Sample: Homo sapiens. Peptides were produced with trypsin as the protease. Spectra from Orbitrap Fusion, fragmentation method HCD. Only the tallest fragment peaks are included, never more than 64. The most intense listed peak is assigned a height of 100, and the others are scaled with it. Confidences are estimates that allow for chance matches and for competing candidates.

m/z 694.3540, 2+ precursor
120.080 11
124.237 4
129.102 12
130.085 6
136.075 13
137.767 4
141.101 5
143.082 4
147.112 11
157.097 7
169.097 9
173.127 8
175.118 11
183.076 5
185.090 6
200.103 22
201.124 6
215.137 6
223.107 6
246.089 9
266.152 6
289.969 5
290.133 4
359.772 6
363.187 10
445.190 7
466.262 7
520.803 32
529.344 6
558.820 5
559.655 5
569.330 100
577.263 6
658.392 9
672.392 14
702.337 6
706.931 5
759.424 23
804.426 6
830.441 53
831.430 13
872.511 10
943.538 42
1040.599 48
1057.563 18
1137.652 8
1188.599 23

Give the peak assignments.
175.118: y1+ | 529.344: y5+ | 658.392: y6+ | 830.441: y8+ | 943.538: y9+ | 1057.563: y10+ | 1188.599: y11+ | 200.103: b2+ | 445.190: b4+ | 183.076: b2-NH3+

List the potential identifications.
AQMNIGDEALIGR (prob. 0.99)
Probably co-isolated: YSPPAISPLVSEK [z=2] - 147.112: y1+ | 363.187: y3+ | 672.392: y6+ | 759.424: y7+ | 872.511: y8+ | 1040.599: y10+ | 1137.652: y11+